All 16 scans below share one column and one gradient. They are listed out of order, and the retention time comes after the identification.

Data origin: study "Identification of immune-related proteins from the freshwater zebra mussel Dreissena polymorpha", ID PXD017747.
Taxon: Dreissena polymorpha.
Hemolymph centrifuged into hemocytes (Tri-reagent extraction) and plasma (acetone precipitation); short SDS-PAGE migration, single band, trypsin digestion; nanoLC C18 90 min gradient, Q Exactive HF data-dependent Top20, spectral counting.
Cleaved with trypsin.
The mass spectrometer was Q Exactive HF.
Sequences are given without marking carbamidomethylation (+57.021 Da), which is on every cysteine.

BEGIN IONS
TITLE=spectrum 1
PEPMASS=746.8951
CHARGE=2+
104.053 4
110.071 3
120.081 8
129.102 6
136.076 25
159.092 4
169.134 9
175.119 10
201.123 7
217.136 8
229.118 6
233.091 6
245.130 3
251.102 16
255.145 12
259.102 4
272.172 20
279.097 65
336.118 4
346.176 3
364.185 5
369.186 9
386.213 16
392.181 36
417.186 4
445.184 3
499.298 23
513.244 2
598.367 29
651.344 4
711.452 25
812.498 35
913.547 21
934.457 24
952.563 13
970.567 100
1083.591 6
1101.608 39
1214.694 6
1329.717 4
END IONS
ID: YDLMGTTLVINPR (confidence 99%)
Annotated peaks:
175.119,y1
272.172,y2
386.213,y3
499.298,y4
598.367,y5
711.452,y6
812.498,y7
913.547,y8
970.567,y9
1101.608,y10
1214.694,y11
1329.717,y12
279.097,b2
392.181,b3
255.145,y2-NH3
369.186,y3-NH3
952.563,y9-H2O
1083.591,y10-H2O
251.102,a2
364.185,a3
201.123,int. DL-CO
217.136,int. LM-CO
229.118,int. DL
245.130,int. LM
104.053,imm. M
136.076,imm. Y
Likely interfering peptide: GSNWIPADSFLER (2+), giving b3 259.102, b4 445.184, y5 651.344, y8 934.457
RT: 76.9 min

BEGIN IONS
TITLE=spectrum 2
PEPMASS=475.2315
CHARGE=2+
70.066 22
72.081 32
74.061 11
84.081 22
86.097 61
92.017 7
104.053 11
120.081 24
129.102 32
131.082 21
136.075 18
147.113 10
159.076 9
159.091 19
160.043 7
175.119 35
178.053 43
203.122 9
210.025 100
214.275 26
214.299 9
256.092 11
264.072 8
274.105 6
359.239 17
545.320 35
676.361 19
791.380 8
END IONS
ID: ASDMWALR (confidence 99%)
Annotated peaks:
175.119,y1
359.239,y3
545.320,y4
676.361,y5
791.380,y6
159.076,b2
274.105,b3
256.092,b3-H2O
131.082,a2
86.097,imm. L/I
104.053,imm. M
159.091,imm. W
RT: 56.9 min

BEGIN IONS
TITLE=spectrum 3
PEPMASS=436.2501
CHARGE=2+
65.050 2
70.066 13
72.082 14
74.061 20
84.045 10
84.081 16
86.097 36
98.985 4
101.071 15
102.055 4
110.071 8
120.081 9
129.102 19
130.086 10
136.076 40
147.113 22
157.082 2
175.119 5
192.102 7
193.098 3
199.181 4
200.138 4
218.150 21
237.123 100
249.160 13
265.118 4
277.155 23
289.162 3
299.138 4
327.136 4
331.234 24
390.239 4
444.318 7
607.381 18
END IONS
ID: TYYIIAK (confidence 99%)
Annotated peaks:
147.113,y1
218.150,y2
331.234,y3
444.318,y4
607.381,y5
265.118,b2
129.102,y1-H2O
130.086,y1-NH3
200.138,y2-H2O
74.061,a1
237.123,a2
249.160,int. YI-CO
277.155,int. YI
299.138,int. YY-CO
327.136,int. YY
390.239,int. YII
84.081,imm. K-NH3
86.097,imm. L/I
136.076,imm. Y
RT: 46.0 min

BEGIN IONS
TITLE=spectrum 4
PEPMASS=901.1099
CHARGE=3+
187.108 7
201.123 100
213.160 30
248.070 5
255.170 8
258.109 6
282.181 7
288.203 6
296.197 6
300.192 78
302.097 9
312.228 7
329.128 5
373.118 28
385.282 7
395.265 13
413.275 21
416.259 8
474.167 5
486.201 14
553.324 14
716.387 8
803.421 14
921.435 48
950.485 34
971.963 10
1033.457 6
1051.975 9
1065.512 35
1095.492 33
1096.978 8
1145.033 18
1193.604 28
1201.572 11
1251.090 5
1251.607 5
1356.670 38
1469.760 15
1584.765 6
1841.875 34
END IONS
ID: TVVLVSCTPCDIYKDFSYHQLR (confidence 99%)
Annotated peaks:
288.203,y2
416.259,y3
553.324,y4
716.387,y5
803.421,y6
950.485,y7
1065.512,y8
1193.604,y9
1356.670,y10
1469.760,y11
1584.765,y12
1841.875,y14
921.435,y14^2+
971.963,y15^2+
1051.975,y16^2+
1095.492,y17^2+
1145.033,y18^2+
1201.572,y19^2+
1251.090,y20^2+
201.123,b2
300.192,b3
413.275,b4
282.181,b3-H2O
395.265,b4-H2O
385.282,a4
187.108,int. VS
213.160,int. VL
248.070,int. SC
312.228,int. VVL
373.118,int. PCD
474.167,int. TPCD
486.201,int. PCDI
RT: 74.8 min

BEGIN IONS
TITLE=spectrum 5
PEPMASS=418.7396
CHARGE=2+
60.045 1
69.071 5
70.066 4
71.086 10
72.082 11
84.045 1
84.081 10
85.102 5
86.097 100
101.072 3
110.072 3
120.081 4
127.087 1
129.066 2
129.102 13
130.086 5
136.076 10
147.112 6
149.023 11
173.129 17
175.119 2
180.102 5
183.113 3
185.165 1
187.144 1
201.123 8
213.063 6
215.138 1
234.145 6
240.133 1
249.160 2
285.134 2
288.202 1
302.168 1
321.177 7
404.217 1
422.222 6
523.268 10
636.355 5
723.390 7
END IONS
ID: ISITTSSK (confidence 99%)
Annotated peaks:
147.112,y1
234.145,y2
321.177,y3
422.222,y4
523.268,y5
636.355,y6
723.390,y7
201.123,b2
129.102,y1-H2O
130.086,y1-NH3
404.217,y4-H2O
183.113,b2-H2O
173.129,a2
187.144,int. IT-CO
215.138,int. IT
302.168,int. SIT
60.045,imm. S
84.081,imm. K-NH3
86.097,imm. L/I
RT: 26.8 min

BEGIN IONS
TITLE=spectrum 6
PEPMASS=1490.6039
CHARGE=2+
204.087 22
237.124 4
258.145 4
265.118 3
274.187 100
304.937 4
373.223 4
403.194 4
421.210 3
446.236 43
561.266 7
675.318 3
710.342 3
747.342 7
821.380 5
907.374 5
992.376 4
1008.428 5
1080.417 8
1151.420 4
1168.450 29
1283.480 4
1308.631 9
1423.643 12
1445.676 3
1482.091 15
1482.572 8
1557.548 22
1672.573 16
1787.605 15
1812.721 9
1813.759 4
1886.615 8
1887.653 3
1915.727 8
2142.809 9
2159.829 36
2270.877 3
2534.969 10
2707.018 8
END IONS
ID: GVTYQSGQPFKDDCNDCTCWDGDVR (confidence 99%)
Annotated peaks:
274.187,y2
446.236,y4
561.266,y5
747.342,y6
907.374,y7
1008.428,y8
1168.450,y9
1283.480,y10
1557.548,y12
1672.573,y13
1787.605,y14
1915.727,y15
2159.829,y17
1080.417,y17^2+
258.145,b3
421.210,b4
821.380,b8
1308.631,b12
1423.643,b13
2534.969,b21
2707.018,b23
1151.420,y9-NH3
2142.809,y17-NH3
2270.877,y18-NH3
403.194,b4-H2O
675.318,b7-H2O
1482.091,prec-NH3^2+
237.124,int. TY-CO
265.118,int. TY
373.223,int. PFK
RT: 54.6 min

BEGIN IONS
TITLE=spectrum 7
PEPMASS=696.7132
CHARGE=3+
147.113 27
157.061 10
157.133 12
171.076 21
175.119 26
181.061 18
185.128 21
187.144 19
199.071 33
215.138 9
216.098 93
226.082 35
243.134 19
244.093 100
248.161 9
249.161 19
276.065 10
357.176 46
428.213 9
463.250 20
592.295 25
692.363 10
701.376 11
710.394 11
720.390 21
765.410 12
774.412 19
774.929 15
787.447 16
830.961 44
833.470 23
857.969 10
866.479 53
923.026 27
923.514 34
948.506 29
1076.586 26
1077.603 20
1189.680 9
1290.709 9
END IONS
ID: NELALEQTLKDIKETNTK (confidence 99%)
Annotated peaks:
147.113,y1
248.161,y2
463.250,y4
592.295,y5
720.390,y6
833.470,y7
948.506,y8
1076.586,y9
1189.680,y10
1290.709,y11
774.412,y13^2+
830.961,y14^2+
866.479,y15^2+
923.026,y16^2+
244.093,b2
357.176,b3
428.213,b4
701.376,y12-NH3^2+
765.410,y13-H2O^2+
857.969,y15-NH3^2+
226.082,b2-H2O
216.098,a2
157.133,int. LA-CO
185.128,int. LA
187.144,int. TL-CO
215.138,int. TL
243.134,int. EL
RT: 57.4 min

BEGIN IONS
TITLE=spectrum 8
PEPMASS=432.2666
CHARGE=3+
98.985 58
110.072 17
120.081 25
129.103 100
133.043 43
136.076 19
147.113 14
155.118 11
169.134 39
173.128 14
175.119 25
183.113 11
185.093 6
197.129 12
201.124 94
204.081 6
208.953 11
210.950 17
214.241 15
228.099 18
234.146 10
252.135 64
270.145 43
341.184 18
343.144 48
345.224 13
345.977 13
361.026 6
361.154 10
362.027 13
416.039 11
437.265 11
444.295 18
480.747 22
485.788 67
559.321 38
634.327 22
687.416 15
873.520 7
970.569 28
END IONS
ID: KPVPSVKDVIGR (confidence 99%)
Annotated peaks:
175.119,y1
345.224,y3
444.295,y4
559.321,y5
687.416,y6
873.520,y8
437.265,y8^2+
970.569,y9
485.788,y9^2+
RT: 35.7 min

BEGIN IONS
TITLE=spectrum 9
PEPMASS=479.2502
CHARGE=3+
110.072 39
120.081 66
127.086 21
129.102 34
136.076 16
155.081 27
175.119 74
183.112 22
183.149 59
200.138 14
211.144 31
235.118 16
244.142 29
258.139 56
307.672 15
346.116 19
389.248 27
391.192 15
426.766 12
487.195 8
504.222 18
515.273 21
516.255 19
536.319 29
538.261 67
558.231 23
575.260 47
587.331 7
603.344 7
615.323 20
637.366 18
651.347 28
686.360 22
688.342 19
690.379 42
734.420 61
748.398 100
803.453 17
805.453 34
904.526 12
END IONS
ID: KTCNAIPIFTDR (confidence 99%)
Annotated peaks:
175.119,y1
391.192,y3
538.261,y4
651.347,y5
748.398,y6
504.222,b4
575.260,b5
688.342,b6
515.273,y9-NH3^2+
487.195,b4-NH3
558.231,b5-NH3
183.149,int. IP-CO
211.144,int. IP
346.116,int. CNA
120.081,imm. F
RT: 49.9 min

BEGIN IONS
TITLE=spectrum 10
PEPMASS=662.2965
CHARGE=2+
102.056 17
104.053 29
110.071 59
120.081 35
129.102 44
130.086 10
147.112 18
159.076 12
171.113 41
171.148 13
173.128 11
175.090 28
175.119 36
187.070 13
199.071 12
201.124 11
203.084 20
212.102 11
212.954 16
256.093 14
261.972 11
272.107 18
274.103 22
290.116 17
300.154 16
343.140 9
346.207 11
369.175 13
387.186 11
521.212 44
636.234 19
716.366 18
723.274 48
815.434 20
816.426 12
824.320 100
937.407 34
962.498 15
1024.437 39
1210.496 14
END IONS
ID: LGESLTSDACDR (confidence 99%)
Annotated peaks:
175.119,y1
521.212,y4
636.234,y5
723.274,y6
824.320,y7
937.407,y8
1024.437,y9
1210.496,y11
171.113,b2
300.154,b3
387.186,b4
369.175,b4-H2O
159.076,int. GE-CO
173.128,int. SL-CO
187.070,int. GE
201.124,int. SL
256.093,int. GES-H2O
274.103,int. GES
102.056,imm. E
RT: 38.9 min

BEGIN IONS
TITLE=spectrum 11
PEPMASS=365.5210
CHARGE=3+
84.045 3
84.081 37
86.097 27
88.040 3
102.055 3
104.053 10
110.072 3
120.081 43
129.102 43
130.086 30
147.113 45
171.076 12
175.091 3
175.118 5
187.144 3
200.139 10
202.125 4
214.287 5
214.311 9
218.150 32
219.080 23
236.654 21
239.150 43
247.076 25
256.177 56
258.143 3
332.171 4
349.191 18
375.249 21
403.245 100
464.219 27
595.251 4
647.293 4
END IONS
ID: VRFPMDMAK (confidence 99%)
Annotated peaks:
147.113,y1
218.150,y2
349.191,y3
464.219,y4
256.177,b2
403.245,b3
202.125,b3^2+
129.102,y1-H2O
130.086,y1-NH3
200.139,y2-H2O
239.150,b2-NH3
120.081,b2-NH3^2+
375.249,a3
219.080,int. MD-CO
247.076,int. MD
84.081,imm. K-NH3
88.040,imm. D
104.053,imm. M
RT: 47.1 min

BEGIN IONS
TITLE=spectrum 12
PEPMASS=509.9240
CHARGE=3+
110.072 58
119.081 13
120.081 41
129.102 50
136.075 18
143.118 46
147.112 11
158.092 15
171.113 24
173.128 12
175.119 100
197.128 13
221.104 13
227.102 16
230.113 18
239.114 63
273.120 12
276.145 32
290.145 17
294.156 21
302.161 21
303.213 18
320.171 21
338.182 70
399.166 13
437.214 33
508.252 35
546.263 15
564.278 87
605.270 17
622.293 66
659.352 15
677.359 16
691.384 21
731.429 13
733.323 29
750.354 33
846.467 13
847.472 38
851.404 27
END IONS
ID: HTVPEITQNAFDR (confidence 99%)
Annotated peaks:
175.119,y1
290.145,y2
437.214,y3
508.252,y4
622.293,y5
750.354,y6
851.404,y7
239.114,b2
338.182,b3
564.278,b5
677.359,b6
158.092,y1-NH3
273.120,y2-NH3
605.270,y5-NH3
733.323,y6-NH3
221.104,b2-H2O
320.171,b3-H2O
546.263,b5-H2O
659.352,b6-H2O
197.128,int. VP
227.102,int. PE
230.113,int. TQ
110.072,imm. H
120.081,imm. F
RT: 45.4 min

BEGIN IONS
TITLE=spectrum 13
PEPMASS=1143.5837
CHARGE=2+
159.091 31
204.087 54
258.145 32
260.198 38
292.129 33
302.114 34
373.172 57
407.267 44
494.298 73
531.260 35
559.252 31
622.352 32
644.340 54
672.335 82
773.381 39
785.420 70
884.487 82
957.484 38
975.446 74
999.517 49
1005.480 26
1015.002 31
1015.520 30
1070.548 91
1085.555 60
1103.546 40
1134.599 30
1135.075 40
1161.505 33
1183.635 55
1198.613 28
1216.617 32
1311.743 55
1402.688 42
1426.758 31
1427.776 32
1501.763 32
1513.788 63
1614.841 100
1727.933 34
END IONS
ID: KEDWLTSDKLADVYQSFIK (confidence 99%)
Annotated peaks:
260.198,y2
407.267,y3
494.298,y4
622.352,y5
785.420,y6
884.487,y7
999.517,y8
1070.548,y9
1183.635,y10
1311.743,y11
1426.758,y12
1513.788,y13
1614.841,y14
1727.933,y15
258.145,b2
373.172,b3
559.252,b4
672.335,b5
773.381,b6
975.446,b8
1103.546,b9
1216.617,b10
644.340,b11^2+
1402.688,b12
1501.763,b13
1198.613,b10-H2O
1005.480,b17-NH3^2+
531.260,a4
1134.599,prec-H2O^2+
1135.075,prec-NH3^2+
292.129,int. YQ
302.114,int. DW
159.091,imm. W
RT: 78.6 min

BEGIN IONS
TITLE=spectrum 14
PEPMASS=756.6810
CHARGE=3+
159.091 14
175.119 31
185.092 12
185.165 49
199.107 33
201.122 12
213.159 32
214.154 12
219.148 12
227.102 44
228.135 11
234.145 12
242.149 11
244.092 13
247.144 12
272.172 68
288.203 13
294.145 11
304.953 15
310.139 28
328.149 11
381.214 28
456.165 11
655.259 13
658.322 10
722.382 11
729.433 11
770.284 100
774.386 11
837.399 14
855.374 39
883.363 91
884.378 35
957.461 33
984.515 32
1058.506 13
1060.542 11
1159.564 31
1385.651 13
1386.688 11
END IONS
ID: HGTCAQDLPETTGELNYFSK (confidence 99%)
Annotated peaks:
234.145,y2
381.214,y3
658.322,y5
957.461,y8
1058.506,y9
1159.564,y10
1385.651,y12
456.165,b4
655.259,b6
770.284,b7
883.363,b8
855.374,a8
310.139,int. PET-H2O
328.149,int. PET
RT: 58.8 min

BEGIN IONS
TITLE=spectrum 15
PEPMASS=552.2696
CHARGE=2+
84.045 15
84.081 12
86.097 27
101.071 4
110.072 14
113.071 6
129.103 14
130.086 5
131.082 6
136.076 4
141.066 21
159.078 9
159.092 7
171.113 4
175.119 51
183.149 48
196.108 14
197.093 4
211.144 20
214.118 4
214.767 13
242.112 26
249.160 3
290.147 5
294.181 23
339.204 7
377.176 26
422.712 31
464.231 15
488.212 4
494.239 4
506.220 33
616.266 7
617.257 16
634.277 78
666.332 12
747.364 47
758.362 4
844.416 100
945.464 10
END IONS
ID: GTTPLQESDR (confidence 99%)
Annotated peaks:
175.119,y1
290.147,y2
377.176,y3
506.220,y4
634.277,y5
747.364,y6
844.416,y7
422.712,y7^2+
945.464,y8
159.078,b2
488.212,y4-H2O
616.266,y5-H2O
617.257,y5-NH3
464.231,y8-H2O^2+
141.066,b2-H2O
242.112,b3-H2O
131.082,a2
183.149,int. PL-CO
211.144,int. PL
339.204,int. PLQ
84.045,imm. E-H2O
86.097,imm. L/I
101.071,imm. Q
RT: 24.9 min

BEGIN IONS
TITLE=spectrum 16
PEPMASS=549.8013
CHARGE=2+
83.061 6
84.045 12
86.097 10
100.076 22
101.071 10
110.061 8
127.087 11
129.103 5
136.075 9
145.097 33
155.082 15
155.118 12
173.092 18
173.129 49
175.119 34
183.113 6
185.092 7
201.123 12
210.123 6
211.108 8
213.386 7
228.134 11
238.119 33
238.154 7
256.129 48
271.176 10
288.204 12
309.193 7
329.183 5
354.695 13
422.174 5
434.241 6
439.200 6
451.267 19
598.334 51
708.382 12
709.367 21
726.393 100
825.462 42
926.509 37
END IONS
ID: ATTVQFYLR (confidence 99%)
Annotated peaks:
175.119,y1
288.204,y2
451.267,y3
598.334,y4
726.393,y5
825.462,y6
926.509,y7
173.092,b2
271.176,y2-NH3
434.241,y3-NH3
709.367,y5-NH3
155.082,b2-H2O
256.129,b3-H2O
145.097,a2
173.129,int. TV-CO
183.113,int. TV-H2O
201.123,int. TV
228.134,int. VQ
329.183,int. TVQ
439.200,int. QFY
84.045,imm. Q-NH3
86.097,imm. L/I
101.071,imm. Q
136.075,imm. Y
RT: 58.6 min